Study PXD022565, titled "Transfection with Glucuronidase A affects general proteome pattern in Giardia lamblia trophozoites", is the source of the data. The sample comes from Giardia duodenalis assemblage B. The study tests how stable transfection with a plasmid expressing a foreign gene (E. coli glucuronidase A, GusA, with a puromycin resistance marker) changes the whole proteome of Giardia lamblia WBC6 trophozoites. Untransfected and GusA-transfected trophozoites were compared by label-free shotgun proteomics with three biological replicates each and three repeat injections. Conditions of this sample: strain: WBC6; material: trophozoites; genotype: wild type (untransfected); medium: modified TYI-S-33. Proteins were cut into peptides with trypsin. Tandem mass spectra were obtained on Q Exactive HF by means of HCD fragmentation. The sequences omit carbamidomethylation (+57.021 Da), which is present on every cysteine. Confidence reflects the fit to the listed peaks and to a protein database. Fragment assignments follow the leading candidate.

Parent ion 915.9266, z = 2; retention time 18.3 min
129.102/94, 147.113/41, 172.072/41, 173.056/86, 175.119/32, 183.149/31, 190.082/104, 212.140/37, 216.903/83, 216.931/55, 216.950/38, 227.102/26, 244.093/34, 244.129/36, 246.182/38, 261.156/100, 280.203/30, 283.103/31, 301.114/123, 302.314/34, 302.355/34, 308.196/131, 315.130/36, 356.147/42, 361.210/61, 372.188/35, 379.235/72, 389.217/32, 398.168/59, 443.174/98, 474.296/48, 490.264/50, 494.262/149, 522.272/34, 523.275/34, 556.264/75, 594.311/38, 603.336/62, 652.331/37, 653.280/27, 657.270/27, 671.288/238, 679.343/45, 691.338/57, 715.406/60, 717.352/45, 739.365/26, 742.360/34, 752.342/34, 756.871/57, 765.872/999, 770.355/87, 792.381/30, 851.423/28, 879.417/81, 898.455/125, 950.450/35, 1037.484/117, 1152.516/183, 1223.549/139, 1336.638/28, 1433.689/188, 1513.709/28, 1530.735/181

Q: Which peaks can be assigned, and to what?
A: y1 +K = 147.113, y2 +N = 261.156, y3 +Q = 389.217, y4 +T = 490.264, y6 +SN = 691.338, y7 +T = 792.381, y8 +S = 879.417, y9 +A = 950.450, y10 +S = 1037.484, y11 +D = 1152.516, y12 +A = 1223.549, y13 +L = 1336.638, y14 +P = 1433.689, y14^2 = 717.352, y15 +P = 1530.735, y15^2 = 765.872, b2 +DG = 173.056, b3 +Q = 301.114, b4 +P = 398.168, b7 +PLA = 679.343, y1-H2O = 129.102, y2-NH3 = 244.129, y3-NH3 = 372.188, y15-NH3 = 1513.709, y15-H2O^2 = 756.871, b3-H2O = 283.103, internal PPL = 308.196, internal PPLA = 379.235, internal PPLAD = 494.262

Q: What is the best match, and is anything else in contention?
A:
* DGQPPLADSASTSNTQNK, 0.99

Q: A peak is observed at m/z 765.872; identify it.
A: The signal at m/z 765.872 is annotated y15^2: the last 15 residues (PPLADSASTSNTQNK), charge 2+.

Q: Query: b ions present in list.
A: b2, b3, b4 and b7.

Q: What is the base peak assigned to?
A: The ion y15^2 gives the peak at m/z 765.872; it corresponds to the last 15 residues (PPLADSASTSNTQNK), charge 2+.